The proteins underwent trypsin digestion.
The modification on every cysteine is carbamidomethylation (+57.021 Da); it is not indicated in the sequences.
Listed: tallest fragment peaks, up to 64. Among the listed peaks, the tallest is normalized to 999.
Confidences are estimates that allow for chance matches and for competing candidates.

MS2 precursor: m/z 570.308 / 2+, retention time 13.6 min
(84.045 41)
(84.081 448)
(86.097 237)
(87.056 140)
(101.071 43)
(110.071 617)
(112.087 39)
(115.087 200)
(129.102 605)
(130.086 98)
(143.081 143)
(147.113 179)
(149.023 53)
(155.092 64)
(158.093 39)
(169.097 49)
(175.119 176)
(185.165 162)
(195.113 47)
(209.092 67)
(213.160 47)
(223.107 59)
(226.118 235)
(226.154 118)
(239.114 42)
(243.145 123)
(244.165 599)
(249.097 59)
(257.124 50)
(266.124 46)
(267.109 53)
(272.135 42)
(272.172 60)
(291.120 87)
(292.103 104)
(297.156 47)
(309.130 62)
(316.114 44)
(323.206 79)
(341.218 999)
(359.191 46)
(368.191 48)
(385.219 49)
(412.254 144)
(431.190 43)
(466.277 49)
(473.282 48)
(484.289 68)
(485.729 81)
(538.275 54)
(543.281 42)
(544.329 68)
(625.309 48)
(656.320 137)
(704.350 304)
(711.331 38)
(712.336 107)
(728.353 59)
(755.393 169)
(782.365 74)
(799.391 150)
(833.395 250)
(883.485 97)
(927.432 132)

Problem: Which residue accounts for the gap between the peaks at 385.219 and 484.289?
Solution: gap=99.070; residue=valine (V); residue mass=99.068

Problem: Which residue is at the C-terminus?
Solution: K (lysine).

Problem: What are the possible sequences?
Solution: AANKVDEAPPK (confidence 99%)

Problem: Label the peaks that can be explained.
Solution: 84.045 is imm. E-H2O, 84.081 is imm. K-NH3, 87.056 is imm. N, 115.087 is a2+, 129.102 is y1-H2O+, 130.086 is y1-NH3+, 143.081 is b2+, 147.113 is y1+, 226.154 is y2-H2O+, 239.114 is b3-H2O+, 244.165 is y2+, 257.124 is b3+, 316.114 is int DEA, 323.206 is y3-H2O+, 341.218 is y3+, 368.191 is b4-NH3+, 385.219 is b4+, 412.254 is y4+, 466.277 is b5-H2O+, 484.289 is b5+, 656.320 is y6+, 711.331 is b7-NH3+, 728.353 is b7+, 755.393 is y7+, 782.365 is b8-NH3+, 799.391 is b8+, 883.485 is y8+
Likely co-fragmented peptide: GNHECAAINR/2 at m/z 571.26, with 175.119 is y1+, 309.130 is b3+, 473.282 is y4+, 704.350 is y6+, 833.395 is y7+